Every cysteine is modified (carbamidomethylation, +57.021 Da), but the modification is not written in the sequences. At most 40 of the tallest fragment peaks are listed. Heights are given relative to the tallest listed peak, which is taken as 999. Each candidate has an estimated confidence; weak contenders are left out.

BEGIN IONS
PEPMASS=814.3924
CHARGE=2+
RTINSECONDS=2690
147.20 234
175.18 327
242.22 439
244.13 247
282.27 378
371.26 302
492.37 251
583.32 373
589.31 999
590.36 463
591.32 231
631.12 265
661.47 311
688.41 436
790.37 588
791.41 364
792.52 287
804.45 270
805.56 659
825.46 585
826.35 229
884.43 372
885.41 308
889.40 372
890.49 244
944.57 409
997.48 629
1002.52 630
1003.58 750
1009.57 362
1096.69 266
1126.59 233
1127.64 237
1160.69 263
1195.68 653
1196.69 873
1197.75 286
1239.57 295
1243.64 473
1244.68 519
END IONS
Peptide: EGTEDSALHGIEELK (very strong)
Molecular formula: C68H110N18O28
Precursor mass error: -2.1 ppm
Intensity explained: 27%
Bonds covered: 7 of 14
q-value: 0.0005
Organism: Homo sapiens
Precursor neutral mass: 1626.770 Da
Order taken from the database: E1-D5, A7-L8, I11-E12, E13-L14
Assigned peaks: 147.20 -> y1, 631.12 -> y5, 688.41 -> y6, 825.46 -> y7, 1009.57 -> y9, 1096.69 -> y10, 997.48 -> b10, 1239.57 -> b12, 242.22 -> y2-H2O, 805.56 -> precursor-H2O²⁺, 826.35 -> y7 iso1

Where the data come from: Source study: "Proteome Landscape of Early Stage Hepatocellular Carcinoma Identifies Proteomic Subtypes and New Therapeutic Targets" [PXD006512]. The origin of the sample is Homo sapiens. The digestion used trypsin. Run on Orbitrap Fusion, fragmented with HCD. Fragment masses are of low resolution, good to about 0.5 m/z.